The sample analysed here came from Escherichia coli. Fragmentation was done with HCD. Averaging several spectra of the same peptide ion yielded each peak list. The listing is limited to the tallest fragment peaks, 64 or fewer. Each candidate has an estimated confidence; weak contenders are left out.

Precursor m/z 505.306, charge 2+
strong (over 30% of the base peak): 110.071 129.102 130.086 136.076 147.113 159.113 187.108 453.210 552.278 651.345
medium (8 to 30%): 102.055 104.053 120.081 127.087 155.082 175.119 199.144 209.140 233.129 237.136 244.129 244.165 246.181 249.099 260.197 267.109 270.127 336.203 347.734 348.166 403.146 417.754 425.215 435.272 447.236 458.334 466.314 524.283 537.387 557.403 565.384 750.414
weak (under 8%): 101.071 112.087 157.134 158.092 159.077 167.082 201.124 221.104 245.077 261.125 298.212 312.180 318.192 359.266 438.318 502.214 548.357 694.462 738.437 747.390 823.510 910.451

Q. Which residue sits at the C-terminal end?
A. Lysine [K].

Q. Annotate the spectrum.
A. 147.113 -> y1 +K; 260.197 -> y2 +L; 359.266 -> y3 +V; 458.334 -> y4 +V; 557.403 -> y5 +V; 694.462 -> y6 +H; 347.734 -> y6++; 823.510 -> y7 +E; 187.108 -> b2 +SV; 453.210 -> b4 +EH; 552.278 -> b5 +V; 651.345 -> b6 +V; 750.414 -> b7 +V; 129.102 -> y1-H2O; 130.086 -> y1-NH3; 159.113 -> a2; 425.215 -> a4; 524.283 -> a5; 199.144 -> int VV; 209.140 -> int HV-CO; 237.136 -> int HV; 249.099 -> int EH-H2O; 267.109 -> int EH; 298.212 -> int VVV; 336.203 -> int HVV; 435.272 -> int HVVV; 102.055 -> immonium E; 110.071 -> immonium H

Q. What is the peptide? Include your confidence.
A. SVEHVVVLK
P(correct): 99%
Next best: nothing close

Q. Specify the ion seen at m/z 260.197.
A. m/z 260.197 is due to y2, that is, the last 2 residues (LK), charge 1+.

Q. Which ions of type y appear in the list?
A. y1, y2, y3, y4, y5, y6 and y7.

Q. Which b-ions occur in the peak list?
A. b2, b4, b5, b6 and b7.